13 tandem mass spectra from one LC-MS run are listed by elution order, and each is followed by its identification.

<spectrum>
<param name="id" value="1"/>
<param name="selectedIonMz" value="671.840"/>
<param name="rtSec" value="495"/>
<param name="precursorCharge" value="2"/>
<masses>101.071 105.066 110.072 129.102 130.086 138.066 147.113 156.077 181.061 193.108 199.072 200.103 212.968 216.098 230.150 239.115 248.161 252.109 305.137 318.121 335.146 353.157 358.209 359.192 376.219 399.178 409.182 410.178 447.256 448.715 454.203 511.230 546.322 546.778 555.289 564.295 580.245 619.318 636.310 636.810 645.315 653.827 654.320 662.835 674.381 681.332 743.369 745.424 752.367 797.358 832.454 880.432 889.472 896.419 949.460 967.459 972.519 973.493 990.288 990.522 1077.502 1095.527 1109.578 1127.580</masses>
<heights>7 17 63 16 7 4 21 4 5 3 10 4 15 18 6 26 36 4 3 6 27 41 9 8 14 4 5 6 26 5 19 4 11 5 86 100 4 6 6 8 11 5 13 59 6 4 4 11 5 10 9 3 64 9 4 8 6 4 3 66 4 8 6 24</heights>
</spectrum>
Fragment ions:
y1 +K: 147.11
y2 +T: 248.16
y3 +Q: 376.22
y4 +A: 447.26
y5 +V: 546.32
y6 +Q: 674.38
y7 +A: 745.42
y8 +S: 832.45
y9 +G: 889.47
y10 +T: 990.52
y11 +H: 1127.58
y11^2: 564.30
b2 +SQ: 216.10
b3 +H: 353.16
b4 +T: 454.20
b5 +G: 511.23
b7^2 +SA: 335.15
b8 +Q: 797.36
b8^2: 399.18
b9 +V: 896.42
b9^2: 448.72
b10 +A: 967.46
b11 +Q: 1095.53
y1-H2O: 129.10
y1-NH3: 130.09
y2-H2O: 230.15
y3-H2O: 358.21
y3-NH3: 359.19
y10-H2O: 972.52
y10-NH3: 973.49
y11-H2O: 1109.58
y11-H2O^2: 555.29
y12-H2O^2: 619.32
b2-NH3: 199.07
b6-H2O: 580.25
b10-H2O: 949.46
b11-H2O: 1077.50
precursor-H2O^2: 662.84
internal AQ: 200.10
internal HT: 239.12
immonium Q: 101.07
immonium H: 110.07
Assignment: SQHTGSAQVAQTK
Confidence in the match: very high, 99%
Species: Bos taurus
Measured neutral mass: 1341.665 Da
Order taken from the database: S1-Q2

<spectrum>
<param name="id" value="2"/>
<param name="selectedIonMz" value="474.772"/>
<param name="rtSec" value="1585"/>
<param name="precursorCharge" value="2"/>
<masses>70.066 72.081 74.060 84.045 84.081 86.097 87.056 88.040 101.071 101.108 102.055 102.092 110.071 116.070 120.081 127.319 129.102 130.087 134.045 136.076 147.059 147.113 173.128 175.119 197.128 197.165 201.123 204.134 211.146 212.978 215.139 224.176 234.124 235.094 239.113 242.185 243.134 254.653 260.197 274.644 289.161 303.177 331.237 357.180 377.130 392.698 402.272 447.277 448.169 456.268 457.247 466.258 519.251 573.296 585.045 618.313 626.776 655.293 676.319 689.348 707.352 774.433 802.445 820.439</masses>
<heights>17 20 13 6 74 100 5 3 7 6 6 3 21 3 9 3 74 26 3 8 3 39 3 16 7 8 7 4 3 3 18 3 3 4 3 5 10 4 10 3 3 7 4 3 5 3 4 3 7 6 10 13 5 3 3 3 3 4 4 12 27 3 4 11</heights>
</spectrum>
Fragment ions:
y1 +K: 147.11
y2 +L: 260.20
y3 +A: 331.24
y4 +A: 402.27
y6 +C(pam)M: 707.35
y7 +L: 820.44
b2 +KL: 242.19
b5 +C(pam)MA: 618.31
b6 +A: 689.35
b7 +L: 802.45
y1-H2O: 129.10
y1-NH3: 130.09
b2-H2O: 224.18
a1: 101.11
a7: 774.43
precursor-NH3^2: 466.26
internal C(pam)MA: 377.13
internal C(pam)MAA: 448.17
immonium K-NH3: 84.08
immonium L/I: 86.10
Assignment: KLC(pam)MAALK
Confidence in the match: very high, 99%
Measured neutral mass: 947.529 Da
Order taken from the database: C3-M4

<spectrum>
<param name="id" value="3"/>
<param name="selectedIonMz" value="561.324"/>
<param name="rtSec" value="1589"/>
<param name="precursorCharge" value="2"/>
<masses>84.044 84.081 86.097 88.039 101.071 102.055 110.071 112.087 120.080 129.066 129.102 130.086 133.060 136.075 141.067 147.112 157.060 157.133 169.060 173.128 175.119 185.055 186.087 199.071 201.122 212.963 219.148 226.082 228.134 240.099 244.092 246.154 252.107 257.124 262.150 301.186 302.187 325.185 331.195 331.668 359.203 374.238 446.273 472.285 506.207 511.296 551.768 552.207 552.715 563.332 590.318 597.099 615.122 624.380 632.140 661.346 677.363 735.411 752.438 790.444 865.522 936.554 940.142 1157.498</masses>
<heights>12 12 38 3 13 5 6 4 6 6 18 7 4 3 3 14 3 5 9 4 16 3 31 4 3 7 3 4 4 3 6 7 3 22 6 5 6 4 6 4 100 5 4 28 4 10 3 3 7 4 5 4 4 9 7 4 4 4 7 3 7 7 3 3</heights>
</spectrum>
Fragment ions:
y1 +K: 147.11
y3 +NL: 374.24
y4 +H: 511.30
y5 +L: 624.38
y6 +Q: 752.44
y7 +L: 865.52
y8 +A: 936.55
b2 +GQ: 186.09
b3 +A: 257.12
y1-H2O: 129.10
y1-NH3: 130.09
y6-NH3: 735.41
b2-NH3: 169.06
b3-NH3: 240.10
immonium Q-NH3: 84.04
immonium K-NH3: 84.08
immonium L/I: 86.10
immonium Q: 101.07
immonium H: 110.07
Assignment: GQALQLHNLK
Confidence in the match: very high, 99%
Species: Bos taurus
Measured neutral mass: 1120.633 Da
Order taken from the database: G1-Q2, N8-L9

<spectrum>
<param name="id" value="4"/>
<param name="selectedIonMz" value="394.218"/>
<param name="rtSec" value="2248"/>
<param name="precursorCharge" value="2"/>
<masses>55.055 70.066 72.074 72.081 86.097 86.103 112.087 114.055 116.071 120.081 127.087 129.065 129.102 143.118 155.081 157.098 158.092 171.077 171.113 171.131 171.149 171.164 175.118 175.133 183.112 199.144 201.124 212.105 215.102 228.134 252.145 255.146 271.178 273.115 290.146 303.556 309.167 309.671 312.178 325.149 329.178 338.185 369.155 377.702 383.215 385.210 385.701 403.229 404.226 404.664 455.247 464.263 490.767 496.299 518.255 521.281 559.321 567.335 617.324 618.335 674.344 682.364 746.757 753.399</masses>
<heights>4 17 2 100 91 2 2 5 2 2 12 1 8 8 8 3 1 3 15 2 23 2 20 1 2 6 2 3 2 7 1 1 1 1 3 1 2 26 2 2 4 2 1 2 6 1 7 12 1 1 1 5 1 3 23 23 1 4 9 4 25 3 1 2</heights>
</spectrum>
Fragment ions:
y1 +R: 175.12
y2 +D: 290.15
y3 +L: 403.23
y4 +D: 518.26
y5 +V: 617.32
y5^2: 309.17
y6 +G: 674.34
b2 +LG: 171.11
b4 +VD: 385.21
y1-NH3: 158.09
y2-NH3: 273.12
a2: 143.12
precursor-NH3^2: 385.70
internal GV-CO: 129.10
internal GV: 157.10
internal VD: 215.10
immonium V: 72.08
immonium L/I: 86.10
immonium R-NH3: 112.09
Assignment: LGVDLDR
Confidence in the match: very high, 99%
Species: Bos taurus
Measured neutral mass: 786.421 Da
Order taken from the database: none

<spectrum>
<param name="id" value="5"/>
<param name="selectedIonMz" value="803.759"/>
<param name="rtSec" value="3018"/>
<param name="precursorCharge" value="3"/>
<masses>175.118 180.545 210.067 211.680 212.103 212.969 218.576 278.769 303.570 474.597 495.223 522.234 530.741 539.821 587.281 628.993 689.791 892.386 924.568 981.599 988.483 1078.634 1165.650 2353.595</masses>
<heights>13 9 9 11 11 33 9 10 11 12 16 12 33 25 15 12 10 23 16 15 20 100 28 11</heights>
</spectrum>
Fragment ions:
y1 +R: 175.12
y8: 924.57
y10 +PG: 1078.63
y10^2: 539.82
y11 +S: 1165.65
b10: 892.39
b11^2 +P: 495.22
b12^2 +A: 530.74
b13^2 +L: 587.28
b12-NH3^2: 522.23
internal PN: 212.10
Assignment: GSGHSSPAPNPALASPGPAQLQLVR
Confidence in the match: high, 90%
Species: Bos taurus
Measured neutral mass: 2408.255 Da
Order taken from the database: G1-N10, P16-G17, P18-V24

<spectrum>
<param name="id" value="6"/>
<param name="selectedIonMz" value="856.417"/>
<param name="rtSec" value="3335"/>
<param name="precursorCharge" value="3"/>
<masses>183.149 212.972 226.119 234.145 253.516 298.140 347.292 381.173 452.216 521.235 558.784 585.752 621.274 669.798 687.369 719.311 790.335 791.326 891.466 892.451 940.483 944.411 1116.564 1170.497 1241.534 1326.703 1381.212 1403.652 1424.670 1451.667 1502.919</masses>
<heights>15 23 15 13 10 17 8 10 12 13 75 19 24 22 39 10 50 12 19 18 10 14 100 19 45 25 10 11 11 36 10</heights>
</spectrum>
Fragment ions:
y2 +SK: 234.15
y6: 687.37
y8 +GF: 891.47
y10 +PQ: 1116.56
y10^2: 558.78
y12 +PI: 1326.70
b8: 790.34
b10 +PG: 944.41
b11^2 +P: 521.24
b12 +E: 1170.50
b12^2: 585.75
b13 +A: 1241.53
b13^2: 621.27
b14^2 +P: 669.80
b15 +I: 1451.67
internal PQ: 226.12
internal EAP: 298.14
internal PGPEA: 452.22
Assignment: SSSDRGEAPGPEAPIPQGFPENLSK
Confidence in the match: high, 90%
Species: Bos taurus
Measured neutral mass: 2566.229 Da
Order taken from the database: S1-A8, P9-G10, P16-Q17, G18-F19, P20-L23, S24-K25

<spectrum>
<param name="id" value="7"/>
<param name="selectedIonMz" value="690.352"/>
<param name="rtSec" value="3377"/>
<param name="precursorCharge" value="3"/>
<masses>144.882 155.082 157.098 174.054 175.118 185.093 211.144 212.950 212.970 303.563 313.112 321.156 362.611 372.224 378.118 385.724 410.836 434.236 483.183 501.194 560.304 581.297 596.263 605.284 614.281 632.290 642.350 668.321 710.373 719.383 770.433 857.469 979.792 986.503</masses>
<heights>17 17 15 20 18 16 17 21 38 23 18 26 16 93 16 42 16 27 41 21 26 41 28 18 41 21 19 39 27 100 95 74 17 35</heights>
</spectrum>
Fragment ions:
y4: 372.22
y6 +ST: 560.30
y8 +PI: 770.43
y8^2: 385.72
y9 +S: 857.47
y10 +E: 986.50
y13^2 +PSL: 642.35
y15^2 +PG: 719.38
b6: 632.29
y15-H2O^2: 710.37
b3-H2O: 313.11
b5-H2O: 501.19
b6-H2O: 614.28
internal PG: 155.08
internal PS-CO: 157.10
internal PS: 185.09
internal IP: 211.14
internal PGPSLE: 581.30
Assignment: ESNSTIPGPSLESPISTPAGK
Confidence in the match: high, 90%
Species: Bos taurus
Measured neutral mass: 2068.034 Da
Order taken from the database: E1-I6, P7-G8, P9-L11, P14-I15, S16-T17, P18-K21

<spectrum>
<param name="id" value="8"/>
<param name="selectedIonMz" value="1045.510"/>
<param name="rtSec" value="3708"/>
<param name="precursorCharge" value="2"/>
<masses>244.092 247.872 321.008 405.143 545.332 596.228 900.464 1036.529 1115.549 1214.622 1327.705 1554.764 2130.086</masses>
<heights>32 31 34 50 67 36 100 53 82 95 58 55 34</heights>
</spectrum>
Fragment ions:
y5: 545.33
y8 +PEE: 900.46
y10 +NT: 1115.55
y11 +V: 1214.62
y12 +L: 1327.71
b3 +TC(pam)E: 405.14
Assignment: TC(pam)EMGGLLVNTPEEPTLSK
Confidence in the match: high, 90%
Species: Bos taurus
Measured neutral mass: 2089.005 Da
Order taken from the database: T1-E3, M4-L7, N10-T11, P12-E14, P15-K19

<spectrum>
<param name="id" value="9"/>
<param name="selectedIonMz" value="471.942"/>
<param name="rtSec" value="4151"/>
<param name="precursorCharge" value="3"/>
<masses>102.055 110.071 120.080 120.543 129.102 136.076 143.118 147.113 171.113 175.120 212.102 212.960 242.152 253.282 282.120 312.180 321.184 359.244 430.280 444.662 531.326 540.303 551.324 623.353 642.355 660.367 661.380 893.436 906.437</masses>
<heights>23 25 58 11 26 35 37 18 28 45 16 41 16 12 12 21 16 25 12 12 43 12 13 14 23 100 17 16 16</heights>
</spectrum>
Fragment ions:
y1 +R: 175.12
y3 +LA: 359.24
y4 +A: 430.28
y5 +T: 531.33
y6 +E: 660.37
b2 +VA: 171.11
y6-H2O: 642.36
b7-H2O: 623.35
a2: 143.12
internal LQ: 242.15
immonium E: 102.06
Assignment: VAGALQTIETALAR
Confidence in the match: high, 90%
Species: Bos taurus
Measured neutral mass: 1412.804 Da
Order taken from the database: V1-A2, G3-I8, L12-A13

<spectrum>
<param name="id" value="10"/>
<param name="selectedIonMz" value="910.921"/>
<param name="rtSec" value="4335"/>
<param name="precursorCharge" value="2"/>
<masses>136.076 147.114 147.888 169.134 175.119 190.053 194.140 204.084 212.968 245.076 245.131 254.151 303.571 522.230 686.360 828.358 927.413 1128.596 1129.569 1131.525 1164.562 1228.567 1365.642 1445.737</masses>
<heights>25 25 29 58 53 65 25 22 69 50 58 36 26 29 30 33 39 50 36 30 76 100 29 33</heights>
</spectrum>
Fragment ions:
y1 +R: 175.12
y6: 828.36
y7 +V: 927.41
y9 +GF: 1131.53
y10 +P: 1228.57
b2 +LM: 245.13
y10-CH4SO: 1164.56
y12-CH4SO: 1365.64
immonium Y: 136.08
Assignment: LMFNSPGFVEYVM(ox)DR
Confidence in the match: high, 90%
Species: Bos taurus
Measured neutral mass: 1819.827 Da
Order taken from the database: L1-M2, F3-S5, G7-F8, E10-D14

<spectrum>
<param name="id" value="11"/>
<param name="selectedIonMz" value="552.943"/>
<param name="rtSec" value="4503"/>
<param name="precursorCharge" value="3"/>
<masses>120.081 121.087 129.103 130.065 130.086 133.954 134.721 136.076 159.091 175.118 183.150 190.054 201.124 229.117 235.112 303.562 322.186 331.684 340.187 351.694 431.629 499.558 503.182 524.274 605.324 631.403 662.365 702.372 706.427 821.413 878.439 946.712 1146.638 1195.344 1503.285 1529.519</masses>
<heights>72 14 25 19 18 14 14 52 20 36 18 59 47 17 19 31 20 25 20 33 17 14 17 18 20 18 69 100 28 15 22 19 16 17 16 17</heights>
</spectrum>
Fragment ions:
y1 +R: 175.12
y5: 605.32
y6 +P: 702.37
y6^2: 351.69
b1 +(ac)-M(ox): 190.05
b4 +EPS: 503.18
internal PLE: 340.19
internal PSPLE: 524.27
Assignment: (ac)-M(ox)EPSPLELPTDTLR
Confidence in the match: high, 90%
Species: Bos taurus
Measured neutral mass: 1655.807 Da
Order taken from the database: E2-S4, P5-L8, T10-L13

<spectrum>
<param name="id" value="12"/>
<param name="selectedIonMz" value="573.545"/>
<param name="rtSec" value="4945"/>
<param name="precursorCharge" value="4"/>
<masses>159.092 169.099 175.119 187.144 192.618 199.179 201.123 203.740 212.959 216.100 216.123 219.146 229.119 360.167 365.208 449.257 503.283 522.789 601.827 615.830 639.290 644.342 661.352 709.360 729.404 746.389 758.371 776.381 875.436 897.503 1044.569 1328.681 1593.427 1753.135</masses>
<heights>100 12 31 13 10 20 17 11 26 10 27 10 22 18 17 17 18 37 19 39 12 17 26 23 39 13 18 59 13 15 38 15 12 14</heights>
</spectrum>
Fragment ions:
y5: 503.28
y7 +GT: 661.35
y8 +D: 776.38
y9 +V: 875.44
b7: 729.40
b7^2: 365.21
b9 +PA: 897.50
b9^2: 449.26
b10 +F: 1044.57
b10^2: 522.79
b11^2 +W: 615.83
y8-H2O: 758.37
internal PA: 169.10
internal EV-CO: 201.12
internal GTG: 216.10
internal EV: 229.12
immonium W: 159.09
Assignment: AGHRPPIPAFWWVDGTGAEVK
Confidence in the match: high, 90%
Species: Bos taurus
Measured neutral mass: 2290.151 Da
Order taken from the database: A1-I7, P8-A9, G15-T16, G17-K21

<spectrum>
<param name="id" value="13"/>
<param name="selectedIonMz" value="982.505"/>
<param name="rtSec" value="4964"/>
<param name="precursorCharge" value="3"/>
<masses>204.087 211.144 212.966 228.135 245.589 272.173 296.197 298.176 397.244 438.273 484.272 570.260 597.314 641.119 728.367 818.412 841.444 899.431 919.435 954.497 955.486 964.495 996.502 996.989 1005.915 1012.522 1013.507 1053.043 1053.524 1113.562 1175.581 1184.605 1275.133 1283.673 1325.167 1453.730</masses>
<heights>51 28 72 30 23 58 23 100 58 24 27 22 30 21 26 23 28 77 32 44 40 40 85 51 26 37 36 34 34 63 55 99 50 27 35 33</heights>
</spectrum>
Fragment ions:
y5: 597.31
y8 +SSQ: 899.43
y9 +I: 1012.52
y10 +T: 1113.56
y11 +A: 1184.61
y12 +V: 1283.67
y18^2: 996.50
y19^2 +L: 1053.04
y23^2: 1275.13
b3 +TPV: 298.18
b4 +V: 397.24
b5 +S: 484.27
b8 +LED: 841.44
b9 +L: 954.50
y18-CH4SO^2: 964.50
internal LP: 211.14
internal PVV: 296.20
Assignment: TPVVSLEDLPYTISM(ox)VATISSQHGIDR
Confidence in the match: high, 90%
Species: Bos taurus
Measured neutral mass: 2944.493 Da
Order taken from the database: T1-V3, L6-D8, P10-M15, S20-Q22, H23-R27

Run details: organism=Bos taurus. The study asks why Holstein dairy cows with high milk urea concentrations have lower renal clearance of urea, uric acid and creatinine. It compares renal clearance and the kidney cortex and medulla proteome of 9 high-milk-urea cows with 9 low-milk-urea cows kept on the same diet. The sample: strain: German Holstein; material: kidney cortex and medulla; medium: total mixed ration, 15% crude protein. The peptides come from proteins digested with trypsin. Spectrometer: Q Exactive HF.